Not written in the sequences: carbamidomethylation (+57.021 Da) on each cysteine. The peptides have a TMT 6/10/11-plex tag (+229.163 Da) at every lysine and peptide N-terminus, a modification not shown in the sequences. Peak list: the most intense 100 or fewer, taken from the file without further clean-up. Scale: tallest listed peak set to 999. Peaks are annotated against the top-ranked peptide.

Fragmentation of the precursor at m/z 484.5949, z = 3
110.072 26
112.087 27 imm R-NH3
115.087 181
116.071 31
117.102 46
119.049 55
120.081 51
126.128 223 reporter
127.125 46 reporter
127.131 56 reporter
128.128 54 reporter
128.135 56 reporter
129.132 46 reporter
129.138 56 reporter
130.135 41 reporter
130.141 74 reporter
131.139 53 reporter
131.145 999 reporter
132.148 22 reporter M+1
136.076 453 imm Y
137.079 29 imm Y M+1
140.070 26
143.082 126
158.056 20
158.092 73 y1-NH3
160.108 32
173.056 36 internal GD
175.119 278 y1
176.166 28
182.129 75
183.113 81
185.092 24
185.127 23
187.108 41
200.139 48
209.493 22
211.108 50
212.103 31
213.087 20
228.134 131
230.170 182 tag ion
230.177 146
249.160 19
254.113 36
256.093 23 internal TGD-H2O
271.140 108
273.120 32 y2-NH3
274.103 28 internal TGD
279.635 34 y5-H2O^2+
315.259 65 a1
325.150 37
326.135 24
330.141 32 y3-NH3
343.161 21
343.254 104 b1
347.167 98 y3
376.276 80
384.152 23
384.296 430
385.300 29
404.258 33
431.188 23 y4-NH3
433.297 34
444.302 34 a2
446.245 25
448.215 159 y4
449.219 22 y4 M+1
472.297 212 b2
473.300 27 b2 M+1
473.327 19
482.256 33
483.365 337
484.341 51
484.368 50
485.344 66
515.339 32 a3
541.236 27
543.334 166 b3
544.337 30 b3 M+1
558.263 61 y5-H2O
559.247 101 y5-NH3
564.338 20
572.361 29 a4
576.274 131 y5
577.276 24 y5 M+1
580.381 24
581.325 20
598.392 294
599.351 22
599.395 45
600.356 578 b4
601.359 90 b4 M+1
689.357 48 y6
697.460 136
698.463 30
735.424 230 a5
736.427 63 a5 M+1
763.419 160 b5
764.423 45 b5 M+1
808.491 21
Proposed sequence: IEAGYIQTGDR
Match confidence: confident, 99%
Mods: only the fixed ones | Chemical formula: C60[13C]4H103N16[15N]O21 | Calculated mass: 1450.7619 Da | Precursor mass error: +0.7 ppm | Bonds covered: 9 of 10 | Protein's organism: Homo sapiens | Neutral mass: 1450.763 Da

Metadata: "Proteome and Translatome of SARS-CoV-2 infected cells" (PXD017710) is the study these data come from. Source species: Homo sapiens. Recorded for this sample: run type: fraction series; material: cells; fraction: 2. The protease used was trypsin. MS instrument: Q Exactive HF | fragmentation: HCD.